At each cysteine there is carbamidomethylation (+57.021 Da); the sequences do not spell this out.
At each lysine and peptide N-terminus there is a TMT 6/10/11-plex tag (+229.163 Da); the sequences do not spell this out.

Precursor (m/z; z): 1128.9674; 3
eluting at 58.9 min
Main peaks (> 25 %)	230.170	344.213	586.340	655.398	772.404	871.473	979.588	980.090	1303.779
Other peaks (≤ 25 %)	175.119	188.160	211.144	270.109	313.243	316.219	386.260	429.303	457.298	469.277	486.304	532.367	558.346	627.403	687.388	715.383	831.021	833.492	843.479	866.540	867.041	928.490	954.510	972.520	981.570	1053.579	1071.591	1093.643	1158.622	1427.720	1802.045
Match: NLEEGVTVSPGDPEAKPLIFTFVPTLR [0.99]
Molecular formula: C150[13C]8H252N34[15N]2O45; Intensity explained: 93%; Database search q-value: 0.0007; Species: Mus musculus
Assignments:
- 175.119: y(1)
- 211.144: int. PL
- 230.170: whole tag
- 270.109: int. PGD
- 316.219: a(1)
- 344.213: b(1)
- 429.303: a(2)
- 457.298: b(2)
- 469.277: y(4)-NH3
- 486.304: y(4)
- 558.346: a(3)
- 586.340: b(3)
- 655.398: int. PEAK
- 687.388: a(4)
- 715.383: b(4)
- 772.404: b(5)
- 831.021: y(12)²⁺
- 833.492: y(7)
- 843.479: a(6)
- 866.540: y(13)²⁺
- 867.041: y(13)²⁺ iso1
- 871.473: b(6)
- 954.510: b(7)-H2O
- 972.520: b(7)
- 979.588: y(15)²⁺
- 980.090: y(15)²⁺ iso1
- 1053.579: b(8)-H2O
- 1071.591: b(8)
- 1093.643: y(9)
- 1158.622: b(9)
- 1303.779: y(11)
- 1427.720: b(12)

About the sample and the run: Sample source (organism): Mus musculus. Experimental condition: strain: C57BL/6 background; material: tibialis anterior muscle; health: mixed: healthy and Duchenne muscular dystrophy models; multiplexed genotypes: wild type, mdx, mdx52 (3 mice each); fraction: IEF fraction 42. Digested with trypsin. Spectra were recorded on Q Exactive using HCD fragmentation.